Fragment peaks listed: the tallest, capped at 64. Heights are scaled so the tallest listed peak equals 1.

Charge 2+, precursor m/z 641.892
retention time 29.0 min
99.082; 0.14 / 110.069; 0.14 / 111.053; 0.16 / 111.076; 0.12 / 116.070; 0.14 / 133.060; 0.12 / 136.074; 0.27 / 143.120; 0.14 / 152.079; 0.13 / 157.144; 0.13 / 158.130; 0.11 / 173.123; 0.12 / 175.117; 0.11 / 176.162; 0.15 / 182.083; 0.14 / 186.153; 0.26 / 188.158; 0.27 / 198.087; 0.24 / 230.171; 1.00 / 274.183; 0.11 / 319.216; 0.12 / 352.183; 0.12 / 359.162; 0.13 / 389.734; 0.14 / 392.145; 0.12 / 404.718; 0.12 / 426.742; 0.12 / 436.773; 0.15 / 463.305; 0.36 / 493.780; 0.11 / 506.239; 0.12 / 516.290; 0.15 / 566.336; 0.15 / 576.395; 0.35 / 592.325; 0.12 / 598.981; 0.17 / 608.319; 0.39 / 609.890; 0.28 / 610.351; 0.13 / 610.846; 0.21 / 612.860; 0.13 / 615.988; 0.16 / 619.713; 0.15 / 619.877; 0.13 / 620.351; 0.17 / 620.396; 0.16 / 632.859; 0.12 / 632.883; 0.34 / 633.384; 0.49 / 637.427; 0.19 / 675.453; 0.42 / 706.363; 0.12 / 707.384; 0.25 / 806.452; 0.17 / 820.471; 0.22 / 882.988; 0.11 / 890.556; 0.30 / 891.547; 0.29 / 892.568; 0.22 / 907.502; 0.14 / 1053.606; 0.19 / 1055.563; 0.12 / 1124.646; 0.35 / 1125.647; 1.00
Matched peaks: Imm-Y (136.074) | y6-H2O++ (436.773) | y2 (463.305) | y3 (576.395) | b3 (608.319) | prec-H2O++ (632.883) | prec-NH3++ (633.384) | y4 (675.453) | b4 (707.384) | b5 (820.471) | y6 (890.556) | b6 (907.502)
Possible peptides: {"[TMT6plex]-YNTVLSK[TMT6plex]": "90%"}
Modifications: a TMT 6/10/11-plex tag on the N-terminus and a TMT 6/10/11-plex tag on K7 | Matched intensity: 27% | Cleavages seen: 5 of 6 | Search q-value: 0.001 | Order not fixed by the main ion series: N2-T3

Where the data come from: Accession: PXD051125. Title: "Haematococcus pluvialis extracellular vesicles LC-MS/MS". Sample details: organism: Haematococcus pluvialis; material: extracellular vesicles from culture medium; treatment: high light (350 µmol/m2/s) and sodium acetate (45 mM) stress; extract: exosome protein extraction kit, tryptic peptides; method: TMT labelling, HPLC fractionation, LC-MS/MS. Proteolysis: trypsin.